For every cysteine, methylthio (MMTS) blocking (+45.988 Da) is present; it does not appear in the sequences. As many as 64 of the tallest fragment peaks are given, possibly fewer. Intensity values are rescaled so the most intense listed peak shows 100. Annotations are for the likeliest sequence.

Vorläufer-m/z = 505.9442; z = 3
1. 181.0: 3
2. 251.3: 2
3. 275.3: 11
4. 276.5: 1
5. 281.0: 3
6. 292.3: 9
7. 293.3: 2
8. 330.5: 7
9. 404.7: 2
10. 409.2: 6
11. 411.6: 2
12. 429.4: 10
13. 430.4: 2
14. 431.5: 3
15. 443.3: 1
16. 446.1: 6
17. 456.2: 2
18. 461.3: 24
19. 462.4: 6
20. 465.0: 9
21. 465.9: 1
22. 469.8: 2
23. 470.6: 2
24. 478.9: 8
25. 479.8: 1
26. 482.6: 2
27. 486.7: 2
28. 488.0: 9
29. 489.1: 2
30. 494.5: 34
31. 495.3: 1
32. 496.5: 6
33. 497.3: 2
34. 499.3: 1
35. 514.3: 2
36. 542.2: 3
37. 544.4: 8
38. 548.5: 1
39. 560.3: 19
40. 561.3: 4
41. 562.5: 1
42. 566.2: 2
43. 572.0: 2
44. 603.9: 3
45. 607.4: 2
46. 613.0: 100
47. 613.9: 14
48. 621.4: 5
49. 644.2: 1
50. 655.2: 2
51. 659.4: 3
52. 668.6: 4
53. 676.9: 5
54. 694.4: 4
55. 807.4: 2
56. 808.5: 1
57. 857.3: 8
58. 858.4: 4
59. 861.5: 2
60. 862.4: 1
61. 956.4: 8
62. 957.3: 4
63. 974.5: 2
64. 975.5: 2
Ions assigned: 275.3: y2 +KK | 461.3: y4 +GE | 560.3: y5 +V | 659.4: y6 +V | 330.5: y6 2+ | 431.5: y8 2+ +SD | 974.5: y9 +L | 488.0: y9 2+ | 544.4: y10 2+ +I | 613.0: y11 2+ +H | 292.3: b2 +YQ | 857.3: b7 | 956.4: b8 +V | 621.4: b11 2+ +VGE | 429.4: b7 2+ or b3 | 478.9: b8 2+ or y9-H2O 2+ | 462.4: y4 M+1 | 561.3: y5 M+1 | 858.4: b7 M+1 | 957.3: b8 M+1
First choice: YQHILSDVVGEKK (99%)
Calculated monoisotopic mass: 1514.8093 Da
Explained intensity: 62%
Bonds covered: 8 of 12
Protein match: Probable enoyl-CoA hydratase, mitochondrial (BEMITA_LOCUS11625, A0A9P0AK08)
Residues: 38-50
Order not shown by the fragments: Y1-Q2, S6-D7, G10-E11

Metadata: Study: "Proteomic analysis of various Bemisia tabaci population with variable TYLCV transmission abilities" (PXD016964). The analysed material came from Bemisia tabaci. Conditions of this sample: material: whole adult insects; medium: cotton seedlings. Proteolytic enzyme: trypsin. The mass spectrometer was LTQ Orbitrap Velos. Expect fragment mass errors of up to 0.5 m/z.